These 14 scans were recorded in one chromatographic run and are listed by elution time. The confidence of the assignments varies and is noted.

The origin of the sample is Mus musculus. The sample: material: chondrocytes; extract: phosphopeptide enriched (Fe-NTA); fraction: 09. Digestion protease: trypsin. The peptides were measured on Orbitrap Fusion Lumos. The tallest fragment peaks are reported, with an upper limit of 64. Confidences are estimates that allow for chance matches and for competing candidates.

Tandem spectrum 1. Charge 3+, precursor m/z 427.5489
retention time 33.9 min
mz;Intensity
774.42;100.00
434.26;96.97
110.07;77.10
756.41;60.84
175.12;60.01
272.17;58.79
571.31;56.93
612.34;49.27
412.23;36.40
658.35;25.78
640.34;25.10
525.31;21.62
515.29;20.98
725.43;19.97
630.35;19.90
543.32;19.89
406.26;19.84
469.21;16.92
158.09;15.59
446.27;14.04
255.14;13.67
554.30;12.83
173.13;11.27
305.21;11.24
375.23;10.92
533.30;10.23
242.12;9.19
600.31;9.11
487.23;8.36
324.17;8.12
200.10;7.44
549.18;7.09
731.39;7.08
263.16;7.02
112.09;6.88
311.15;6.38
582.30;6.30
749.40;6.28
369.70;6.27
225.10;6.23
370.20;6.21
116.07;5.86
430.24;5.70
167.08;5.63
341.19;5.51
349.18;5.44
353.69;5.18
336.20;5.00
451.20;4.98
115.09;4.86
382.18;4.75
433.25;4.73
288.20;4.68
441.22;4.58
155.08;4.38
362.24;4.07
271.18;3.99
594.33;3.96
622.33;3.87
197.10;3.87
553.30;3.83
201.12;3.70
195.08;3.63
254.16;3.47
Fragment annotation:
175.12  y1+
272.17  y2+
434.26  b1+
571.31  b2+
658.35  b3+
158.09  y1-NH3+
254.16  y2-H2O+
255.14  y2-NH3+
341.19  y3-H3PO4+
412.23  y4-H3PO4+
525.31  y5-H3PO4+
263.16  y5-H3PO4++
612.34  y6-H3PO4+
749.40  y7-H3PO4+
553.30  b2-H2O+
640.34  b3-H2O+
406.26  a1+
543.32  a2+
630.35  a3+
173.13  internal SL-CO
197.10  internal HS-CO
201.12  internal SL
225.10  internal HS
110.07  imm. H
112.09  imm. R-NH3
305.21  cleaved tag
Sequence: (tmtpro)-EHSLAS(ph)PR
Match confidence: 99%
Alternatives: none found
Modifications: a TMTpro tag on the N-terminus and phosphorylation on S6
Share of listed intensity explained: 61%
Backbone bonds with an ion: 5 of 7
Precursor neutral mass: 1279.625 Da

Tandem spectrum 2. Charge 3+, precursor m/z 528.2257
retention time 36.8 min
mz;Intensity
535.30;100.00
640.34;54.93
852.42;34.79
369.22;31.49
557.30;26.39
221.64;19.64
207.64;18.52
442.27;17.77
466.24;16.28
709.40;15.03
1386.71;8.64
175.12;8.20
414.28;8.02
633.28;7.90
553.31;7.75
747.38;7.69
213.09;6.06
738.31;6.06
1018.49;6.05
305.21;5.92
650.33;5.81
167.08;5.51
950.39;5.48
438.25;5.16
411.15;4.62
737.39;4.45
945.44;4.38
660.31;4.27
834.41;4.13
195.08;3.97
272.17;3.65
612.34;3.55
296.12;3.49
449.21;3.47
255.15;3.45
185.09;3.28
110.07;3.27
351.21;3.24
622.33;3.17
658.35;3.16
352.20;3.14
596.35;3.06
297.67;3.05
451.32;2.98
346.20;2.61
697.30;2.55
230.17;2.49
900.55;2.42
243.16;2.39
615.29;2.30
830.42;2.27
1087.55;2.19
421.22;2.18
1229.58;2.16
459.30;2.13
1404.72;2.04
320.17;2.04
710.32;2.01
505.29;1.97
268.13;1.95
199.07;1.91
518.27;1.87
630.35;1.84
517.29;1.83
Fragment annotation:
175.12  y1+
272.17  y2+
369.22  y3+
633.28  y5+
442.27  b1+
221.64  b1++
557.30  b2+
738.31  b3+
950.39  b5+
255.15  y2-NH3+
351.21  y3-H2O+
352.20  y3-NH3+
438.25  y4-H3PO4+
535.30  y5-H3PO4+
650.33  y6-H3PO4+
747.38  y7-H3PO4+
640.34  b3-H3PO4+
737.39  b4-H3PO4+
852.42  b5-H3PO4+
414.28  a1+
710.32  a3+
185.09  internal PD-CO
213.09  internal PD
110.07  imm. H
305.21  cleaved tag
Sequence: (tmtpro)-HDT(ph)PDPS(ph)PPR
Match confidence: 99%
Alternatives: none found
Modifications: a TMTpro tag on the N-terminus, phosphorylation on T3 and phosphorylation on S7
Share of listed intensity explained: 69%
Backbone bonds with an ion: 7 of 9
Taxon: Mus musculus
Precursor neutral mass: 1581.655 Da

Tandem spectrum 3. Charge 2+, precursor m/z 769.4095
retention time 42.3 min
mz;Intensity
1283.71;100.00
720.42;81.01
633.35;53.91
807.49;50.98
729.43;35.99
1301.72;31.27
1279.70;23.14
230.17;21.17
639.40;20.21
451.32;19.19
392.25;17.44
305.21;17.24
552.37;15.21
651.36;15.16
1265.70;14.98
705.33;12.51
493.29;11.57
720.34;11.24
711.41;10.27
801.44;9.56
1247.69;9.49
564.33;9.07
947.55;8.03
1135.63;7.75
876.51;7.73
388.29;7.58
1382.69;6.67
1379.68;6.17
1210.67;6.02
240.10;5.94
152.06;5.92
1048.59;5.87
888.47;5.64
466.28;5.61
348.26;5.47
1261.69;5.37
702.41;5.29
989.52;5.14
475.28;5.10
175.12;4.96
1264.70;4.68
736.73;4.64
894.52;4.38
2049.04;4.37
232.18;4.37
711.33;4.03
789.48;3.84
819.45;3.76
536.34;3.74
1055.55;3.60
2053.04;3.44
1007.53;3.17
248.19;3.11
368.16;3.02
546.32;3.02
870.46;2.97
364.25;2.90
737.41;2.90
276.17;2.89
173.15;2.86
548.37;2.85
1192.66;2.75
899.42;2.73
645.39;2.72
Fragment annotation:
451.32  y1+
552.37  y2+
639.40  y3+
807.49  y5+
392.25  b1+
493.29  b2+
564.33  b3+
899.42  b6+
789.48  y5-H2O+
876.51  y6-H3PO4+
947.55  y7-H3PO4+
1048.59  y8-H3PO4+
475.28  b2-H2O+
546.32  b3-H2O+
633.35  b4-H3PO4+
801.44  b6-H3PO4+
888.47  b7-H3PO4+
989.52  b8-H3PO4+
364.25  a1+
536.34  a3+
720.42  p-H3PO4++
305.21  cleaved tag
Sequence: (tmtpro)-STAS(ph)PASTK(tmtpro)
Match confidence: 99%
Alternatives: none found
Modifications: a TMTpro tag on the N-terminus, phosphorylation on S4 and a TMTpro tag on K9
Share of listed intensity explained: 46%
Backbone bonds with an ion: 7 of 8
Taxon: Mus musculus
Precursor neutral mass: 1536.804 Da

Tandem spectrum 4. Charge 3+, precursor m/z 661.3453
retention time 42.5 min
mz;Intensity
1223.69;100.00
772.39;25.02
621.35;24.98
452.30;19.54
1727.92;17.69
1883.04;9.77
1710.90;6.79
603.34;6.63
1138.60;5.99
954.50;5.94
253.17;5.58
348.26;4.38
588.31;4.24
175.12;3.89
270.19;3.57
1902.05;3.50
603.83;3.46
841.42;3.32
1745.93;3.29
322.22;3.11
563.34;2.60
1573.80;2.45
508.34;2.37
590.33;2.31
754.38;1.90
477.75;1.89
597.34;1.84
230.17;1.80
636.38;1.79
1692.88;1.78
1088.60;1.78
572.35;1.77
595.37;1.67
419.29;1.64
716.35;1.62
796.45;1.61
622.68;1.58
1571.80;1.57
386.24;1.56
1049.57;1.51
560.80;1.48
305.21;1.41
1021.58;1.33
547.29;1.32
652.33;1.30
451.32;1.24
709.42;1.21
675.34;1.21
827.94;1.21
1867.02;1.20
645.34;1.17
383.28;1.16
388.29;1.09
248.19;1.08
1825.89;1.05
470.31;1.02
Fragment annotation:
451.32  y1+
508.34  y2+
595.37  y3+
709.42  y4+
796.45  y5+
322.22  b3-H3PO4++
386.24  b4-H3PO4++
1088.60  b7-H3PO4+
645.34  b9-H3PO4++
305.21  cleaved tag
Sequence: (tmtpro)-RLS(ph)QSTESNSGK(tmtpro)
Match confidence: 85%
Alternatives: none found
Modifications: a TMTpro tag on the N-terminus, phosphorylation on S3 and a TMTpro tag on K12
Share of listed intensity explained: 5%
Backbone bonds with an ion: 5 of 11
Taxon: Mus musculus
Precursor neutral mass: 1981.014 Da

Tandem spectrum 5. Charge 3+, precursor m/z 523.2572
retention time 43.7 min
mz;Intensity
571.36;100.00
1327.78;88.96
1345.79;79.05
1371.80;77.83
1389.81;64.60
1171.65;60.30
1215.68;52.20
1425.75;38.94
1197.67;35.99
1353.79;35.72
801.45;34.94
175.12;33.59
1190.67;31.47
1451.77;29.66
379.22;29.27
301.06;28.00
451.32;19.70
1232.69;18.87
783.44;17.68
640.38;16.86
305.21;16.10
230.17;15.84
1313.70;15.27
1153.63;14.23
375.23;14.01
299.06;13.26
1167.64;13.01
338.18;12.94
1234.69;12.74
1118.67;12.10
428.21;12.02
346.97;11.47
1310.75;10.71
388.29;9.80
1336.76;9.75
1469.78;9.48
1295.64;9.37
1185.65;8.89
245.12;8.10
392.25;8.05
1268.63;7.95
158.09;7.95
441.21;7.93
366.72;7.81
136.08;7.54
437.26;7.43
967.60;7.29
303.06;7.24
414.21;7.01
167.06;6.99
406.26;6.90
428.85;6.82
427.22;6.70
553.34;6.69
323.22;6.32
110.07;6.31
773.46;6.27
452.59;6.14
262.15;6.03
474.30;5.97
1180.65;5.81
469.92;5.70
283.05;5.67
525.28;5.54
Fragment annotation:
175.12  y1+
262.15  y2+
375.23  y3+
474.30  y4+
571.36  y5+
406.26  b1+
158.09  y1-NH3+
245.12  y2-NH3+
553.34  y5-H2O+
640.38  y6-H3PO4+
366.72  b4-H3PO4++
305.21  cleaved tag
Sequence: (tmtpro)-TT(ph)SRS(ph)PVLSR
Match confidence: 50%
Alternatives: (tmtpro)-TTS(ph)RS(ph)PVLSR - 40%
Same sequence; the site is what is uncertain.
Precursor neutral mass: 1566.750 Da

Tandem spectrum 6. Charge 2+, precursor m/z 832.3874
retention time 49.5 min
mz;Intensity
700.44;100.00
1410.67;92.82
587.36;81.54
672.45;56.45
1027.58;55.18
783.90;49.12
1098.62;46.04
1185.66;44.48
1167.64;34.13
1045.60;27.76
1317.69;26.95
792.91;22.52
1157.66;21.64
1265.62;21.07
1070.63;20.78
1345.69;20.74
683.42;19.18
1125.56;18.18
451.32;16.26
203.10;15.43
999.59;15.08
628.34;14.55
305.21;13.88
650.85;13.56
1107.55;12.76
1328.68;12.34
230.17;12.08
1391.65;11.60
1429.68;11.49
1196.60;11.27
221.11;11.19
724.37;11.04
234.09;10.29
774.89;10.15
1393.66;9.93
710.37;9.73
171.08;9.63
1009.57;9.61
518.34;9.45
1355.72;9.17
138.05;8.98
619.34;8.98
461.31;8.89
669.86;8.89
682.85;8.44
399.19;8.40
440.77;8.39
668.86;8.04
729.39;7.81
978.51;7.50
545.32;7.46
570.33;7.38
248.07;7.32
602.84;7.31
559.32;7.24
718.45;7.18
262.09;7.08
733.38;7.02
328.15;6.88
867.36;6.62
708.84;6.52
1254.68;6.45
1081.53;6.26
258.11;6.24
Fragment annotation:
221.11  y2+
461.31  b1+
518.34  b2+
1125.56  b7+
1196.60  b8+
203.10  y2-H2O+
587.36  b3-H3PO4+
700.44  b4-H3PO4+
978.51  b6-H2O+
1027.58  b7-H3PO4+
1107.55  b7-H2O+
1098.62  b8-H3PO4+
1185.66  b9-H3PO4+
1265.62  b9-H2O+
1345.69  b10-H3PO4+
328.15  internal PTE
399.19  internal PTEA
305.21  cleaved tag
Sequence: (tmtpro)-RGS(ph)LPTEASC(cam)TT
Match confidence: 75%
Alternatives: (tmtpro)-RGSLPT(ph)EASC(cam)TT - 25%
Same sequence; the site is what is uncertain.
Precursor neutral mass: 1662.760 Da

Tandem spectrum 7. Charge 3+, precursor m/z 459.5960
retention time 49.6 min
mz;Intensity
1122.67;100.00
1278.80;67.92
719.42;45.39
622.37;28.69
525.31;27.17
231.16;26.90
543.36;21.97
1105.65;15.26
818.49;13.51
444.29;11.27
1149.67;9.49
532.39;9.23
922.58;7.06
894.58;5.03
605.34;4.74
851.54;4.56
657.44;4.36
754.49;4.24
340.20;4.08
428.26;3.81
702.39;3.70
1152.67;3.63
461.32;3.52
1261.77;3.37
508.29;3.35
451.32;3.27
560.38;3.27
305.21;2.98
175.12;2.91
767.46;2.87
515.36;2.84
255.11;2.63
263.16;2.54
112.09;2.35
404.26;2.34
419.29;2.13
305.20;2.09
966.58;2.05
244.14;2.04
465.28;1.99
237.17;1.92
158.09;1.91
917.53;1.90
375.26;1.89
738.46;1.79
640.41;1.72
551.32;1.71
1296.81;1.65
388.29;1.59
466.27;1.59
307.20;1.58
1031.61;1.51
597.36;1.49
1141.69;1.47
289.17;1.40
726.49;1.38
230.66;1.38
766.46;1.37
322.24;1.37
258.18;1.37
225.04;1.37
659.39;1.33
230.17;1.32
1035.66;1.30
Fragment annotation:
175.12  y1+
461.32  b1+
231.16  b1++
560.38  b2+
657.44  b3+
754.49  b4+
851.54  b5+
922.58  b6+
1035.66  b7+
158.09  y1-NH3+
244.14  y2-H3PO4+
428.26  y4-H3PO4+
255.11  y4-NH3++
525.31  y5-H3PO4+
263.16  y5-H3PO4++
622.37  y6-H3PO4+
719.42  y7-H3PO4+
818.49  y8-H3PO4+
543.36  b2-NH3+
640.41  b3-NH3+
532.39  a2+
726.49  a4+
894.58  a6+
112.09  imm. R-NH3
305.21  cleaved tag
Sequence: (tmtpro)-RVPPPALS(ph)R
Match confidence: 99%
Alternatives: none found
Modifications: a TMTpro tag on the N-terminus and phosphorylation on S8
Share of listed intensity explained: 45%
Backbone bonds with an ion: 8 of 8
Taxon: Mus musculus
Precursor neutral mass: 1375.766 Da

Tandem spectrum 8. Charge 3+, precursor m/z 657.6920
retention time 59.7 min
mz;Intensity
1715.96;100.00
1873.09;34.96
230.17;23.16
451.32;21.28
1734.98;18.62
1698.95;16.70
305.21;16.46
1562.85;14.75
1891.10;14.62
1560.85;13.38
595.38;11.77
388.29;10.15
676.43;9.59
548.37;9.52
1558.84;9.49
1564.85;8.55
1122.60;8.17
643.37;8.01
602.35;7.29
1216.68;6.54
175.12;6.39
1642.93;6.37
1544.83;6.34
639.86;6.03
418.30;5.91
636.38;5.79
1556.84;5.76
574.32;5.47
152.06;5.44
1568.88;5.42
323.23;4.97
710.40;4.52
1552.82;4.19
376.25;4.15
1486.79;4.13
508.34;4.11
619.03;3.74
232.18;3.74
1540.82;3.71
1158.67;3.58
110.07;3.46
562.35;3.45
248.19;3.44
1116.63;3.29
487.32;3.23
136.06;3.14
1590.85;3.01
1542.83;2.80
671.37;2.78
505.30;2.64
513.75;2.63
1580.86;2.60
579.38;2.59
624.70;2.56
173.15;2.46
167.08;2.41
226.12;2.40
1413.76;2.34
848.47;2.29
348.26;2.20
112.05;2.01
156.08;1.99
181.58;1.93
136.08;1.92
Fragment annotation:
451.32  y1+
508.34  y2+
595.38  y3+
710.40  y4+
636.38  y6++
418.30  b1+
487.32  b2-H3PO4+
602.35  b3-H3PO4+
639.86  b6-H3PO4++
305.21  cleaved tag
Sequence: (tmtpro)-LS(ph)DEK(tmtpro)DSGK(tmtpro)
Match confidence: 90%
Alternatives: none found
Modifications: a TMTpro tag on the N-terminus, phosphorylation on S2, a TMTpro tag on K5 and a TMTpro tag on K9
Share of listed intensity explained: 16%
Backbone bonds with an ion: 6 of 8
Taxon: Mus musculus
Precursor neutral mass: 1970.054 Da

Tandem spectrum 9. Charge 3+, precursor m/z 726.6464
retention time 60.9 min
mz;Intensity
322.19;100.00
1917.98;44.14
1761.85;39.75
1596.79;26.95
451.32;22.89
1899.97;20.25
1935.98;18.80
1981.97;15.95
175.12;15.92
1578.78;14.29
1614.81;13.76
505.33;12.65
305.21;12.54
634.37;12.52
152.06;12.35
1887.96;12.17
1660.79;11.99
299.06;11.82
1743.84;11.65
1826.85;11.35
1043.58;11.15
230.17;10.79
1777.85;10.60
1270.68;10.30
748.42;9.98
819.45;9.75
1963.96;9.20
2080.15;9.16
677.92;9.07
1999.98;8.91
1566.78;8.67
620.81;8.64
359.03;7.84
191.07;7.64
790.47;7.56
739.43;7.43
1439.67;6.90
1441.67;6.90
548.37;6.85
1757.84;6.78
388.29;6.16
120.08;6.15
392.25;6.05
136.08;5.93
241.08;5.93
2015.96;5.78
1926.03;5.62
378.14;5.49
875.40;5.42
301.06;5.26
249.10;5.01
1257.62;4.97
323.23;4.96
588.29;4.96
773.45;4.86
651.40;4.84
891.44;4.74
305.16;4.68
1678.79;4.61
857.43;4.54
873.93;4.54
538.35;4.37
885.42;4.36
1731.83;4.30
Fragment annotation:
175.12  y1+
322.19  y2+
392.25  b1+
505.33  b2+
634.37  b3+
790.47  b4+
305.16  y2-NH3+
773.45  b4-NH3+
1043.58  b7-H3PO4+
120.08  imm. F
305.21  cleaved tag
Sequence: (tmtpro)-SLERPSS(ph)S(ph)ASM(ox)AGDFR
Match confidence: 25%
Alternatives: (tmtpro)-SLERPSS(ph)SAS(ph)M(ox)AGDFR - 20%; (tmtpro)-SLERPS(ph)SS(ph)ASM(ox)AGDFR - 15%; (tmtpro)-SLERPSSS(ph)AS(ph)M(ox)AGDFR - 15%
Same sequence; the site is what is uncertain.
Precursor neutral mass: 2176.917 Da

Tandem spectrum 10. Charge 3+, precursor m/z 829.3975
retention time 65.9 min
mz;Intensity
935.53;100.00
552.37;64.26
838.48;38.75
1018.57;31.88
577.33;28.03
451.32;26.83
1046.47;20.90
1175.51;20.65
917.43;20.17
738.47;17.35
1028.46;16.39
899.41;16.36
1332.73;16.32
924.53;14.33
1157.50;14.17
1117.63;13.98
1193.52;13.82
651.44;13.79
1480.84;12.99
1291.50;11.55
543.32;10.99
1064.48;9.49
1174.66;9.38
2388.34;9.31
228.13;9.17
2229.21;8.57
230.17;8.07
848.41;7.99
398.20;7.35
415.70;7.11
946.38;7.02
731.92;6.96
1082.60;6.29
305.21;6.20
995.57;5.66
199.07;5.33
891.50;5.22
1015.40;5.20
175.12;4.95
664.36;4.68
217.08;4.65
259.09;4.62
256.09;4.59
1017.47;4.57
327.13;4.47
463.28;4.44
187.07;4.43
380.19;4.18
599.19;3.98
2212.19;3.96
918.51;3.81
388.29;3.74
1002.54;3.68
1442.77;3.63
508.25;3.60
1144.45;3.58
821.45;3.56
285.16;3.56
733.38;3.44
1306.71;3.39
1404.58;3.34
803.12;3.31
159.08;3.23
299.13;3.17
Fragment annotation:
451.32  y1+
552.37  y2+
651.44  y3+
738.47  y4+
924.53  y6+
995.57  y7+
1082.60  y8+
463.28  b2+
577.33  b3+
664.36  b4+
946.38  b6+
1291.50  b9+
1404.58  b10+
1306.71  y10-H2O+
733.38  b5-H3PO4+
848.41  b6-H3PO4+
1015.40  b7-H2O+
1064.48  b8-H3PO4+
1144.45  b8-H2O+
1193.52  b9-H3PO4+
305.21  cleaved tag
Sequence: (tmtpro)-GTNSS(ph)DSEELSAGESVTK(tmtpro)
Match confidence: 95%
Alternatives: none found
Modifications: a TMTpro tag on the N-terminus, phosphorylation on S5 and a TMTpro tag on K18
Share of listed intensity explained: 35%
Backbone bonds with an ion: 12 of 17
Taxon: Mus musculus
Precursor neutral mass: 2485.171 Da

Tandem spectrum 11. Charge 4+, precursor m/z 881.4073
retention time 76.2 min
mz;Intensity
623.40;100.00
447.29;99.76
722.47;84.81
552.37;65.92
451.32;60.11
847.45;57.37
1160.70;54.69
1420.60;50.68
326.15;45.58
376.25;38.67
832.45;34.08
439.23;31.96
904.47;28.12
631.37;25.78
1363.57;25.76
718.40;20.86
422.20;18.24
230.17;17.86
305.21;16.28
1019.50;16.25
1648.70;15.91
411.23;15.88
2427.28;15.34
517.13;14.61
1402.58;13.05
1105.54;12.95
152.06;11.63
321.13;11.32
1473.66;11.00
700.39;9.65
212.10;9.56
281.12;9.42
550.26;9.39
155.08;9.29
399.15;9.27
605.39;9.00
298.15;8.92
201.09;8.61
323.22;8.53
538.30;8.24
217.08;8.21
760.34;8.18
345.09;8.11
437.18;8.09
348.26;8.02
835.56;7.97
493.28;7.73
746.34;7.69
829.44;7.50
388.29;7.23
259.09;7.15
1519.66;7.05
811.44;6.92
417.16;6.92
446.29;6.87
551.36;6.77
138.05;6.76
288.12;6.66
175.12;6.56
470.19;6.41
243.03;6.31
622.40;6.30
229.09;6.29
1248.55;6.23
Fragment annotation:
451.32  y1+
552.37  y2+
623.40  y3+
722.47  y4+
835.56  y5+
1160.70  y9+
376.25  b1+
447.29  b2+
631.37  b4+
718.40  b5+
847.45  b6+
904.47  b7+
1019.50  b8+
605.39  y3-H2O+
700.39  b5-H2O+
829.44  b6-H2O+
1248.55  b10-H3PO4+
1363.57  b11-H3PO4+
1420.60  b12-H3PO4+
1519.66  b13-H3PO4+
1648.70  b14-H3PO4+
348.26  a1+
155.08  internal PG
201.09  internal EA
212.10  internal PGG
217.08  internal SE
229.09  internal GGN
259.09  internal EE
288.12  internal ATD
326.15  internal PGGN
417.16  internal EATD
439.23  internal PGGNI
538.30  internal PGGNIV
305.21  cleaved tag
Sequence: (tmtpro)-AAPSSEGDS(ph)C(cam)DGVEATDAEEPGGNIVATK(tmtpro)
Match confidence: 99%
Alternatives: none found
Modifications: a TMTpro tag on the N-terminus, phosphorylation on S9, carbamidomethylation on C10 and a TMTpro tag on K29
Share of listed intensity explained: 75%
Backbone bonds with an ion: 13 of 28
Taxon: Mus musculus
Precursor neutral mass: 3521.600 Da

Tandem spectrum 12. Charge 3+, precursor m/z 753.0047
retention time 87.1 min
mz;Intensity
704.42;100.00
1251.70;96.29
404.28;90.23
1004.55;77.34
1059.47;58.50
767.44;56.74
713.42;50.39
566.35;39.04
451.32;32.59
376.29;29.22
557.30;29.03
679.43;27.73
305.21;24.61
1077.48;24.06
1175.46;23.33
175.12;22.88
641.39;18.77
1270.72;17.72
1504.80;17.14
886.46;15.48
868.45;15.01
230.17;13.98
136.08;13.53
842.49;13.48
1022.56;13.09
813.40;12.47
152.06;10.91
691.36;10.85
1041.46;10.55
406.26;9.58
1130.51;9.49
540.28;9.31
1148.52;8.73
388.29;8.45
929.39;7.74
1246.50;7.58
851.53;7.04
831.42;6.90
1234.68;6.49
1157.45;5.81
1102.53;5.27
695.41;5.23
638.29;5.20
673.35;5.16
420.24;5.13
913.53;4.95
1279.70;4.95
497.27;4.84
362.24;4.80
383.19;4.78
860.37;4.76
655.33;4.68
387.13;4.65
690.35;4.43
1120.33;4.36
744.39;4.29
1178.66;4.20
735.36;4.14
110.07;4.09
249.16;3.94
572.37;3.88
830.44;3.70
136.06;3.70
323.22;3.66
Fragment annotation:
451.32  y1+
566.35  y2+
679.43  y3+
842.49  y4+
913.53  y5+
406.26  b1+
860.37  b5+
691.36  b4-H3PO4+
929.39  b6-H3PO4+
1175.46  b8-H3PO4+
1246.50  b9-H3PO4+
136.08  imm. Y
305.21  cleaved tag
Sequence: (tmtpro)-TSS(ph)EAS(ph)MDAAYLDK(tmtpro)
Match confidence: 60%
Alternatives: (tmtpro)-TS(ph)SEAS(ph)MDAAYLDK(tmtpro) - 40%
Same sequence; the site is what is uncertain.
Taxon: Mus musculus
Precursor neutral mass: 2255.992 Da

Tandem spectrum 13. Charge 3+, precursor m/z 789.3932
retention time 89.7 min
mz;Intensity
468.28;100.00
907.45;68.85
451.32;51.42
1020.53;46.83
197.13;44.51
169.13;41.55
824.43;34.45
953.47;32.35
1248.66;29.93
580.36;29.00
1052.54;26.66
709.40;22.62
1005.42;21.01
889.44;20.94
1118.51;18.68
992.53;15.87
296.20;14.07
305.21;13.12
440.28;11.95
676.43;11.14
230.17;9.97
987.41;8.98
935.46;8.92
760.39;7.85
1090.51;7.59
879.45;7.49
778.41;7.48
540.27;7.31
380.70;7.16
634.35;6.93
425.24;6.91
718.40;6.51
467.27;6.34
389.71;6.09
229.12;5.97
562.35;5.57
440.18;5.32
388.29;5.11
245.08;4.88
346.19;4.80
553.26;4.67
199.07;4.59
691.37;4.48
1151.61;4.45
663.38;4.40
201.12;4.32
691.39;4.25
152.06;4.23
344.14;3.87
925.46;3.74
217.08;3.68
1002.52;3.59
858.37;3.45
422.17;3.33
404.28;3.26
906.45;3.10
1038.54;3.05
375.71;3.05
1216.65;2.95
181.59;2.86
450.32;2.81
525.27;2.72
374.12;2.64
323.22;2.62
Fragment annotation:
451.32  y1+
580.36  y2+
709.40  y3+
824.43  y4+
953.47  y5+
1052.54  y6+
1151.61  y7+
1248.66  y8+
468.28  b1+
1005.42  b6+
1118.51  b7+
562.35  y2-H2O+
691.39  y3-H2O+
935.46  y5-H2O+
634.35  b3-H3PO4+
691.37  b4-H3PO4+
778.41  b5-H3PO4+
858.37  b5-H2O+
907.45  b6-H3PO4+
987.41  b6-H2O+
1020.53  b7-H3PO4+
1216.65  b9-H3PO4+
440.28  a1+
1090.51  a7+
169.13  internal PV-CO
197.13  internal PV
199.07  internal SE-H2O
201.12  internal VE-CO
217.08  internal SE
229.12  internal VE
245.08  internal ED
296.20  internal PVV
344.14  internal VED
374.12  internal EDE
425.24  internal PVVE
540.27  internal PVVED
305.21  cleaved tag
Sequence: (tmtpro)-YPS(ph)GSEIPVVEDEEK(tmtpro)
Match confidence: 98%
Alternatives: none found
Modifications: a TMTpro tag on the N-terminus, phosphorylation on S3 and a TMTpro tag on K15
Share of listed intensity explained: 82%
Backbone bonds with an ion: 10 of 14
Taxon: Mus musculus
Precursor neutral mass: 2365.158 Da

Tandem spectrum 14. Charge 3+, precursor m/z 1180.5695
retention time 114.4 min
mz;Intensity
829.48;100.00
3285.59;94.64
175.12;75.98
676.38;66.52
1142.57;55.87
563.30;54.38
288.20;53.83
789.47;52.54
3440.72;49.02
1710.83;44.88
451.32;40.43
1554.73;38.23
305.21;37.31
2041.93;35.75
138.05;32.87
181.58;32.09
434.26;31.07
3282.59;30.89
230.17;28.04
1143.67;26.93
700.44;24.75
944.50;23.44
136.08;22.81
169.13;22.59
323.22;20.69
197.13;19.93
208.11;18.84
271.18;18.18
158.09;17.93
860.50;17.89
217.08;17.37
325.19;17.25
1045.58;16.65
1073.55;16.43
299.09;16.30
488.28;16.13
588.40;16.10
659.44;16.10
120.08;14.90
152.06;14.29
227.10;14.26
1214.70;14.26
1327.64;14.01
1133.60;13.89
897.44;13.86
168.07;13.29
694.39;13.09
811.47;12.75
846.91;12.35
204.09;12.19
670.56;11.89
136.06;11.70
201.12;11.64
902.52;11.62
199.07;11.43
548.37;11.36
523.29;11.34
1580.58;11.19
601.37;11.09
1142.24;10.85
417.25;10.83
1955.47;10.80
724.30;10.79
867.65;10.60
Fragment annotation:
175.12  y1+
288.20  y2+
417.25  y3+
488.28  y4+
601.37  y5+
700.44  y6+
829.48  y7+
944.50  y8+
1073.55  y9+
434.26  b1+
563.30  b2+
676.38  b3+
789.47  b4+
860.50  b5+
1045.58  b7+
158.09  y1-NH3+
271.18  y2-NH3+
811.47  y7-H2O+
1142.57  y10-H3PO4+
1554.73  y14-H3PO4+
1710.83  y15-H3PO4+
2041.93  y18-H3PO4+
199.07  internal ES-H2O
217.08  internal ES
305.21  cleaved tag
Sequence: (tmtpro)-EELIAQGLLESEDRPAEDS(ph)EDEVLAELR
Match confidence: 99%
Alternatives: none found
Modifications: a TMTpro tag on the N-terminus and phosphorylation on S19
Share of listed intensity explained: 52%
Backbone bonds with an ion: 15 of 27
Taxon: Mus musculus
Precursor neutral mass: 3538.687 Da